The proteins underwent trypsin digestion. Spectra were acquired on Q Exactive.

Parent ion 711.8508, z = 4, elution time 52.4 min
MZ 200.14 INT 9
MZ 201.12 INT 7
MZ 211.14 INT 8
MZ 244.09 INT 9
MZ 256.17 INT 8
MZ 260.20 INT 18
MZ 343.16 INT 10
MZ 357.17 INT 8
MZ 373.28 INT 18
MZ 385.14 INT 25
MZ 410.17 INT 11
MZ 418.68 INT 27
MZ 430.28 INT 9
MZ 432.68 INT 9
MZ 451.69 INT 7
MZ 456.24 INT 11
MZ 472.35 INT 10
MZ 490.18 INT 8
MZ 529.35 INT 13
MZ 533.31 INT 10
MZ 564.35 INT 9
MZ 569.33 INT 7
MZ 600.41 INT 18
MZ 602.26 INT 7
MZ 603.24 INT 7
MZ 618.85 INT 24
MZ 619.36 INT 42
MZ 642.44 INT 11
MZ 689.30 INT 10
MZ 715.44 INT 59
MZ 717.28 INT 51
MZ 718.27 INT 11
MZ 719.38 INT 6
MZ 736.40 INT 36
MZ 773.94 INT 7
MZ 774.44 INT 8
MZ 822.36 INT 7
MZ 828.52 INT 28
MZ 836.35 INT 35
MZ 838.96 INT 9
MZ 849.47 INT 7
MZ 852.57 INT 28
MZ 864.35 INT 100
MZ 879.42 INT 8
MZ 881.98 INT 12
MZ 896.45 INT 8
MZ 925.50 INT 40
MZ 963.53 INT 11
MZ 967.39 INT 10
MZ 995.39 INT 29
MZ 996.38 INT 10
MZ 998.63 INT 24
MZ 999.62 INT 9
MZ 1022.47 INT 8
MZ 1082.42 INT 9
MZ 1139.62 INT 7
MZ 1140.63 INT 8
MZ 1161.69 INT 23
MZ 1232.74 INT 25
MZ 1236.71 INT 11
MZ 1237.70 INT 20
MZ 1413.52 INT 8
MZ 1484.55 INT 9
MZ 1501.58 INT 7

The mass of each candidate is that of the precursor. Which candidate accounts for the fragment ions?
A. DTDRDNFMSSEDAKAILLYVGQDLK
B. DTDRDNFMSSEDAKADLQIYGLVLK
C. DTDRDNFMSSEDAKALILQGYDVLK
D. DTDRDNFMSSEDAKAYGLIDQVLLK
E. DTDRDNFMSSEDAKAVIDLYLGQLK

DTDRDNFMSSEDAKAYGLIDQVLLK, labeled D. b and y ions with a match: 14 for A, 15 for B, 14 for C, 20 for D and 14 for E.

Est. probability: 0.99
Fragment ions: internal AK (200.14), internal DQ (244.09), y2 (260.20), internal DQV (343.16), y3 (373.28), b7 2+ (432.68), internal IDQV (456.24), y4 (472.35), y5 (600.41), b5 (603.24), y6 (715.44), b6 (717.28), y14 2+ (773.94), y14 2+ isotope (774.44), y7 (828.52), a7 (836.35), b7 (864.35), y16 2+ (881.98), y17 2+ (925.50), a8 (967.39), b8 (995.39), y9 (998.63), b9 (1082.42), y10 (1161.69), y11 (1232.74), b12 (1413.52), b13 (1484.55)